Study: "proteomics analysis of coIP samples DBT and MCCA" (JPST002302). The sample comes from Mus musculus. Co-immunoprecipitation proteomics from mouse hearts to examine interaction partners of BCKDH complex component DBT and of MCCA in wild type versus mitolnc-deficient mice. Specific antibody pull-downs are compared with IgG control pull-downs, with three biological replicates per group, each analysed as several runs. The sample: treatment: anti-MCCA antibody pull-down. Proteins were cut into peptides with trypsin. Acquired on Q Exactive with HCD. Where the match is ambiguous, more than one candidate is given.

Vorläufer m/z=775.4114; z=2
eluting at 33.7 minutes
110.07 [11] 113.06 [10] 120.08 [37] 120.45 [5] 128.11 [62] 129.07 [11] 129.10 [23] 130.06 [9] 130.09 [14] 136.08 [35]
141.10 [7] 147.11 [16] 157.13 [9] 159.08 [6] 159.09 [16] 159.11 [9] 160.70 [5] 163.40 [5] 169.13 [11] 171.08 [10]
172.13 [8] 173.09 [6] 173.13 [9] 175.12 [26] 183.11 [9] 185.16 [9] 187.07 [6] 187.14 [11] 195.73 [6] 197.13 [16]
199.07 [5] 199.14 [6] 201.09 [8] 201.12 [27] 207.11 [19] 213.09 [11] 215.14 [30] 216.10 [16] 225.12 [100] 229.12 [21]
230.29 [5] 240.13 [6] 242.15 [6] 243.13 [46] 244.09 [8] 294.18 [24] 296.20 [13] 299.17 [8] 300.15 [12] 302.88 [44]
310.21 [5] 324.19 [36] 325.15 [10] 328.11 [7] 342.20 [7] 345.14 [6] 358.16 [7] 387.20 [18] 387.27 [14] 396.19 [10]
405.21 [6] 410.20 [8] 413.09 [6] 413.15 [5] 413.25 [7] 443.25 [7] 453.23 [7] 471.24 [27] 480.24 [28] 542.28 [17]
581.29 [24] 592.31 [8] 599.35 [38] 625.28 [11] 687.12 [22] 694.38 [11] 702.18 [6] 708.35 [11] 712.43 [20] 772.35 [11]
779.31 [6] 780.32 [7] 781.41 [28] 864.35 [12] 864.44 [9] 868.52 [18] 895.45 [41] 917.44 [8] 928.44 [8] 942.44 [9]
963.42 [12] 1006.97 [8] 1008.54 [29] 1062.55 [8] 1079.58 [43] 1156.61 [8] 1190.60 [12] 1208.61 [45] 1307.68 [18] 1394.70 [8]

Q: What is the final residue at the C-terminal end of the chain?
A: Lysine, K.

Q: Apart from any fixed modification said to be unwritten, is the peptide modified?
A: Yes - acetylation on the N-terminus.

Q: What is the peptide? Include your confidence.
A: [Acetyl]-LSVEALNSLTGEFK - 85% / other - 15%

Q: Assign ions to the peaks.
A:
147.11 → y1 +K
294.18 → y2 +F
480.24 → y4 +GE
581.29 → y5 +T
694.38 → y6 +L
781.41 → y7 +S
895.45 → y8 +N
1008.54 → y9 +L
1079.58 → y10 +A
1208.61 → y11 +E
1307.68 → y12 +V
1394.70 → y13 +S
243.13 → b2 +[Acetyl]-LS
342.20 → b3 +V
471.24 → b4 +E
542.28 → b5 +A
129.10 → y1-H2O
130.09 → y1-NH3
405.21 → y3-H2O
1062.55 → y10-NH3
1190.60 → y11-H2O
225.12 → b2-H2O
324.19 → b3-H2O
453.23 → b4-H2O
128.11 → a1
215.14 → a2
443.25 → a4
159.08 → int. TG
173.09 → int. EA-CO
173.13 → int. SL-CO
183.11 → int. SL-H2O
187.07 → int. GE
201.09 → int. EA
201.12 → int. SL
229.12 → int. VE
299.17 → int. ALN
300.15 → int. VEA
120.08 → immonium F

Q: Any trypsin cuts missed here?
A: It has none.

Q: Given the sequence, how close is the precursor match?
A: Referenced to the computed m/z of 775.4090, the error is +3.0 ppm.

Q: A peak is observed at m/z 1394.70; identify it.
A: Identity of m/z 1394.70: y13 - the last 13 residues (SVEALNSLTGEFK), charge 1+.